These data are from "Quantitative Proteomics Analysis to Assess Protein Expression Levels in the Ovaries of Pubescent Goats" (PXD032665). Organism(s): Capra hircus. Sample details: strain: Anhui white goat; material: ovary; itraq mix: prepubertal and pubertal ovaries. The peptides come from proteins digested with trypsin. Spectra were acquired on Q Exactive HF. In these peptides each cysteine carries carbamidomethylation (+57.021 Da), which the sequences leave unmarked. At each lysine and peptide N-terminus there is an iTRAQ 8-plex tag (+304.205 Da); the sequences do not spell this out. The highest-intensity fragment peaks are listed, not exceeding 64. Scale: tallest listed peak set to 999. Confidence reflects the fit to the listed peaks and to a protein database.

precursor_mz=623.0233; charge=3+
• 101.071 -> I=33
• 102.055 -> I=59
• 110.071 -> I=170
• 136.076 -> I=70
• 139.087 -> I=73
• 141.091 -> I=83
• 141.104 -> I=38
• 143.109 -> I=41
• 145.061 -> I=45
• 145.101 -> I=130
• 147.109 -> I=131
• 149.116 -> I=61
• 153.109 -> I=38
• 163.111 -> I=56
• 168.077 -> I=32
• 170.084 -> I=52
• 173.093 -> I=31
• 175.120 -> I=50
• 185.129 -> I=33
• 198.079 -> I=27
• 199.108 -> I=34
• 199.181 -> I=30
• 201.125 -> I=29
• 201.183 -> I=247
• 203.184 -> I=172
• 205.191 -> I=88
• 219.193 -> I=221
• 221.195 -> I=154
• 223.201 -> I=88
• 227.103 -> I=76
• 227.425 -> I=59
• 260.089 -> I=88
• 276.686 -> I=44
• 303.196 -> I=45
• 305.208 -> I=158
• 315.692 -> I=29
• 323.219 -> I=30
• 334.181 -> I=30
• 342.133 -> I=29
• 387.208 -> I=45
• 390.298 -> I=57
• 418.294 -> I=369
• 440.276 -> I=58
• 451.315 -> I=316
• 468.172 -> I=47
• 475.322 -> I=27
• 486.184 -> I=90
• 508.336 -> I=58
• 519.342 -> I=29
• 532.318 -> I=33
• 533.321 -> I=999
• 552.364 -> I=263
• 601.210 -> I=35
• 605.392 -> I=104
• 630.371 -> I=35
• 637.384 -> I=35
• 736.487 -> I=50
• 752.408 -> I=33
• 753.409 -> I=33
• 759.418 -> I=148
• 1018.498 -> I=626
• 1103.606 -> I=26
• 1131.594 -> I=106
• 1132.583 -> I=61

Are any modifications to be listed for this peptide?
The answer is no.

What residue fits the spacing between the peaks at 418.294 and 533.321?
Subtraction gives 115.027, which matches the residue mass of aspartate (D) (115.027).

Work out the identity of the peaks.
451.32 y1; 552.36 y2; 276.69 y2^2; 736.49 y4; 418.29 b1; 533.32 b2; 630.37 b3; 759.42 b4; 1018.50 b7; 1131.59 b8; 605.39 y3-H2O; 303.20 y3-H2O^2; 390.30 a1; 145.06 internal SG; 173.09 internal AT; 185.13 internal IA; 199.11 internal PE-CO; 227.10 internal PE; 260.09 internal SGD; 486.18 internal PESGD; 102.06 imm(E)

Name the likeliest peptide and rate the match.
IDPESGDLIATK
Chance of being right: 99%

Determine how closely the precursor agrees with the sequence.
With a calculated m/z of 623.0259, the error comes to -4.2 ppm.

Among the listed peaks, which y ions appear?
y1, y2 and y4.